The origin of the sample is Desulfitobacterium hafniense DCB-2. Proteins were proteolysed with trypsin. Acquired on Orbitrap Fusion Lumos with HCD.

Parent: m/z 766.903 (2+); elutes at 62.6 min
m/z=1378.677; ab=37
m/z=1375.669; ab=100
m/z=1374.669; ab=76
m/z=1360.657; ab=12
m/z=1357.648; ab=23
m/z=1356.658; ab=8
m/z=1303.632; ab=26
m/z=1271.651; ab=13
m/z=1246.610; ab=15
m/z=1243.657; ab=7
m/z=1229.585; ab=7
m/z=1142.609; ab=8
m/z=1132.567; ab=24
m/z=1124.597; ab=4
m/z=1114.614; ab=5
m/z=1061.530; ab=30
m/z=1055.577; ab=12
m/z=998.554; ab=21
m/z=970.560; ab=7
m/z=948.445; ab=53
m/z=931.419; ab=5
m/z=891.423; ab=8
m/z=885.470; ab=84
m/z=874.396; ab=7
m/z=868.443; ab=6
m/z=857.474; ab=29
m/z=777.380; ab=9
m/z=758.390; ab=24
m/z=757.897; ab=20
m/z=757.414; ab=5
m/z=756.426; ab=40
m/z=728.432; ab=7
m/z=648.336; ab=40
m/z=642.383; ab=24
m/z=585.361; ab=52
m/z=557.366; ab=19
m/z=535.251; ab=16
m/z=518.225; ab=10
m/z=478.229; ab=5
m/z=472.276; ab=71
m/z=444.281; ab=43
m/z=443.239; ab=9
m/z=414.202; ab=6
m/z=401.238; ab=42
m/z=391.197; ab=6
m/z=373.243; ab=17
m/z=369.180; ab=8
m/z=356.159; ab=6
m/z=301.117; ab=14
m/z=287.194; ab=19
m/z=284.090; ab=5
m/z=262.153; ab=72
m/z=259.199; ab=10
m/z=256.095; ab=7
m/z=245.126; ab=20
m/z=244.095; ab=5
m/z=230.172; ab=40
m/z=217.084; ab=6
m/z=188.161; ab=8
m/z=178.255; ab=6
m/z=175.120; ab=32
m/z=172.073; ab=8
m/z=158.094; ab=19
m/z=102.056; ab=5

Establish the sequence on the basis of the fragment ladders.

The 2+ precursor ion, m/z 766.903, has neutral mass 1531.791 Da.

For the y series, read from the C-terminus and start from water plus a proton (19.018):
y1 175.120: +156.102 = R
y2 262.153: +87.033 = S
y3 391.197: +129.044 = E
y4 478.229: +87.032 = S
y5 535.251: +57.022 = G
y6 648.336: +113.085 = L/I
y7 777.380: +129.044 = E
y8 891.423: +114.043 = N
y9 948.445: +57.022 = G
y10 1061.530: +113.085 = L/I
y11 1132.567: +71.037 = A
y12 1246.610: +114.043 = N
Remainder from the last y ion to MH+: 286.19 = G with the terminal +229.16

The b ladder begins at 1.007 (a proton) and is read from the N-terminus:
b1 287.194: +286.187 = G with the terminal +229.16
b2 401.238: +114.044 = N
b3 472.276: +71.038 = A
b4 585.361: +113.085 = L/I
b5 642.383: +57.022 = G
b6 756.426: +114.043 = N
b7 885.470: +129.044 = E
b8 998.554: +113.084 = L/I
b9 1055.577: +57.023 = G
b10 1142.609: +87.032 = S
b11 1271.651: +129.042 = E
Taking water and the last b ion from MH+ leaves 243.14 = a gap that fits R + S (order open)

Spectrum assigned to [TMT6plex]-GNAIGNEIGSESR (calc. 1531.779 Da). The ladders do not distinguish L from I.

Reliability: confident, 99%
Identified fragments: {"imm(E)": 102.056, "y1-NH3+": 158.094, "int. GN": 172.073, "y1+": 175.120, "int. SE": 217.084, "intact tag": 230.172, "int. NE": 244.095, "y2-NH3+": 245.126, "a1+": 259.199, "y2+": 262.153, "b1+": 287.194, "int. GNE": 301.117, "a2+": 373.243, "y3+": 391.197, "b2+": 401.238, "int. IGNE": 414.202, "a3+": 444.281, "b3+": 472.276, "y4+": 478.229, "y5-NH3+": 518.225, "y5+": 535.251, "a4+": 557.366, "b4+": 585.361, "b5+": 642.383, "y6+": 648.336, "a6+": 728.432, "b6+": 756.426, "precursor-H2O++": 757.897, "precursor-NH3++": 758.390, "y7+": 777.380, "a7+": 857.474, "b7-NH3+": 868.443, "y8-NH3+": 874.396, "b7+": 885.470, "y8+": 891.423, "y9-NH3+": 931.419, "y9+": 948.445, "a8+": 970.560, "b8+": 998.554, "b9+": 1055.577, "y10+": 1061.530, "a10+": 1114.614, "b10-H2O+": 1124.597, "y11+": 1132.567, "b10+": 1142.609, "y12-NH3+": 1229.585, "a11+": 1243.657, "y12+": 1246.610, "b11+": 1271.651}